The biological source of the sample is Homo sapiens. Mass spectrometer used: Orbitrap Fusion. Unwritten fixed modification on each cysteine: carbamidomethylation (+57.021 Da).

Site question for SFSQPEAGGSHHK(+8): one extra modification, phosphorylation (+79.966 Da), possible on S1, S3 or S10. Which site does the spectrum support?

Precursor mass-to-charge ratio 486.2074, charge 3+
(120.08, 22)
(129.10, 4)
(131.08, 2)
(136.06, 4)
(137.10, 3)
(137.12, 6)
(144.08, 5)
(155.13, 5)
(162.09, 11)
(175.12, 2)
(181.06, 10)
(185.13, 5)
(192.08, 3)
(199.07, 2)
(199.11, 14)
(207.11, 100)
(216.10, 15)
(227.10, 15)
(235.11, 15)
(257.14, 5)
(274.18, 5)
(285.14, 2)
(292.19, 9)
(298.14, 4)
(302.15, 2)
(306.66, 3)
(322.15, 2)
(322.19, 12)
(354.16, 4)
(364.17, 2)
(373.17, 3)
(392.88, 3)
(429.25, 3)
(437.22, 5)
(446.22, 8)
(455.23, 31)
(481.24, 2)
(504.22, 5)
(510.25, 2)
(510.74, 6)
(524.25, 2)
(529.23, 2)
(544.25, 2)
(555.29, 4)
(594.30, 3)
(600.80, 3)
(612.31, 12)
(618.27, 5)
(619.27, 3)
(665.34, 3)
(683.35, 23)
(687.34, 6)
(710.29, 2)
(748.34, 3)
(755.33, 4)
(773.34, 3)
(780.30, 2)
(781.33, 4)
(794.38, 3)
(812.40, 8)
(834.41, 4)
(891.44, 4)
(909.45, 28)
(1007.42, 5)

The modification is located at S10, i.e. SFSQPEAGGS(ph)HHK(+8). The fragment evidence, y9++ at 504.22, y7 at 781.33 and y9 at 1007.42, agrees with S10 but not with S3. Looking at b2 at 235.11, y9++ at 504.22 and y9 at 1007.42, the match is with S10, not with S1.

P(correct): 99%
Assignments:
120.08,Imm-F
137.12,y1-H2O
155.13,y1
199.11,internal PE-CO
207.11,a2
216.10,internal SQ
227.10,internal PE
235.11,b2
274.18,y2-H2O
292.19,y2
298.14,internal PEA
306.66,y6-H3PO4++
322.15,b3
429.25,y3
455.23,y9-H3PO4++
504.22,y9++
529.23,b5-H2O
555.29,y5-H3PO4
612.31,y6-H3PO4
683.35,y7-H3PO4
710.29,y6
781.33,y7
812.40,y8-H3PO4
909.45,y9-H3PO4
1007.42,y9